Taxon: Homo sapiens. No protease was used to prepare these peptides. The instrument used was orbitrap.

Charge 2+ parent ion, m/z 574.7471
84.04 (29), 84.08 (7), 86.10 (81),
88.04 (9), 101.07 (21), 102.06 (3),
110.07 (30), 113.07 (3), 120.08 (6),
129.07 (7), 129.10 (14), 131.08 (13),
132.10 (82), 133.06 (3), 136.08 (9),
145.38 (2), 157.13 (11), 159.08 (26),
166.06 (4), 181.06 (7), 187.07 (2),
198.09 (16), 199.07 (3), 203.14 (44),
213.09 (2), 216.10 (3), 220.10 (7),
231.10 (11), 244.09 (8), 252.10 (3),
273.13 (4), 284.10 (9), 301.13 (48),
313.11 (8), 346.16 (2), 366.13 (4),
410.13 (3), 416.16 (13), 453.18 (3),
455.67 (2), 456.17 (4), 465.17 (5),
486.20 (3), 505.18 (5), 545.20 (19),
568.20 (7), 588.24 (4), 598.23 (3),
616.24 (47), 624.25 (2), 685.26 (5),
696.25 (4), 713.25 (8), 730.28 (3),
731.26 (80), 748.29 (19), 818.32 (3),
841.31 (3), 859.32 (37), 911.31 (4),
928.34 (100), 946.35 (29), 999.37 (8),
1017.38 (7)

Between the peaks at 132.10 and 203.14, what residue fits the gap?
Measured gap 71.04 versus residue mass 71.04: a match to alanine (A).

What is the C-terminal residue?
Leucine or isoleucine (L/I).

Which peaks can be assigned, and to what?
132.10 (y1 +L) | 203.14 (y2 +A) | 301.13 (b2 +YH) | 416.16 (b3 +D) | 545.20 (b4 +E) | 616.24 (b5 +A) | 731.26 (b6 +D) | 366.13 (b6^2+) | 859.32 (b7 +Q) | 946.35 (b8 +S) | 1017.38 (b9 +A) | 598.23 (b5-H2O) | 713.25 (b6-H2O) | 841.31 (b7-H2O) | 928.34 (b8-H2O) | 999.37 (b9-H2O) | 273.13 (a2) | 131.08 (internal SA-CO) | 159.08 (internal SA) | 187.07 (internal AD) | 198.09 (internal QS-H2O) | 216.10 (internal QS) | 244.09 (internal DQ) | 453.18 (internal HDEA) | 84.04 (Imm-E-H2O) | 86.10 (Imm-L/I) | 88.04 (Imm-D) | 101.07 (Imm-Q) | 102.06 (Imm-E) | 110.07 (Imm-H) | 136.08 (Imm-Y)

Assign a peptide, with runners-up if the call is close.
{"YHDEADQSAL": "high"}

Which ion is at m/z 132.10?
Ion: y1. m/z: 132.10. Corresponds to the last residue (L), charge 1+.

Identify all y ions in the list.
y1 and y2.